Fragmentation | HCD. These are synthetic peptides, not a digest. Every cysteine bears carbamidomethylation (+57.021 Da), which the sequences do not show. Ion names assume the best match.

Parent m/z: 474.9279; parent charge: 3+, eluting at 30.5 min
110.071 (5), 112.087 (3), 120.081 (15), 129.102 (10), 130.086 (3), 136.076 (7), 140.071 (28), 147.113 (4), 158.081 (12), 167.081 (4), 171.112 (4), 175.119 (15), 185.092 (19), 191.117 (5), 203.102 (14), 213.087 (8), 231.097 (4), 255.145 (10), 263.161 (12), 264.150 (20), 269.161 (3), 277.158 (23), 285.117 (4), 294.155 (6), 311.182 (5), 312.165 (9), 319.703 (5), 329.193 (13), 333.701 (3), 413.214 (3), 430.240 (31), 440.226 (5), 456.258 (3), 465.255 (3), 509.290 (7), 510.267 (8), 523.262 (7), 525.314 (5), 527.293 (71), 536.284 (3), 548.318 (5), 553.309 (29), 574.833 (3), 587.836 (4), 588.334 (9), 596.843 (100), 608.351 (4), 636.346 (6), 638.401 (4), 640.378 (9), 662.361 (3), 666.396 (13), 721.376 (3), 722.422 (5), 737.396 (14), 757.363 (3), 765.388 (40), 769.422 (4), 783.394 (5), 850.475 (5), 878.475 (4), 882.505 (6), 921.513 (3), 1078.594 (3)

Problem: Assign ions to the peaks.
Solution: 112.087 -> imm(R-NH3); 175.119 -> y1+; 203.102 -> a2+; 213.087 -> b2-H2O+; 231.097 -> b2+; 255.145 -> y2-NH3+; 264.150 -> y5++; 311.182 -> y3-H2O+; 312.165 -> y3-NH3+; 329.193 -> y3+; 413.214 -> y4-NH3+; 430.240 -> y4+; 456.258 -> int GRLE; 510.267 -> y5-NH3+; 523.262 -> b5-H2O+; 527.293 -> y5+; 548.318 -> y10++; 553.309 -> int PGRLE; 587.836 -> y11-H2O++; 588.334 -> y11-NH3++; 596.843 -> y11++; 636.346 -> b6-H2O+; 640.378 -> y6+; 666.396 -> int PGRLEI; 765.388 -> b7-H2O+; 769.422 -> y7+; 783.394 -> b7+; 878.475 -> b8-H2O+; 882.505 -> y8+; 1078.594 -> y10-NH3+

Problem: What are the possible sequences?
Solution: ETPGRLEIPTGPR
Est. probability: 0.99
Close rivals: -

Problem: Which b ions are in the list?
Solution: b2 and b7.

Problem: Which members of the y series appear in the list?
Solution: y1, y3, y4, y5, y6, y7, y8, y10 and y11.

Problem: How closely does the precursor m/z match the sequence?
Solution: m/z (calc) = 474.9282; error = -0.6 ppm.

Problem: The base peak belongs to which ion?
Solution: m/z 596.843 is y11++: the last 11 residues (PGRLEIPTGPR), charge 2+.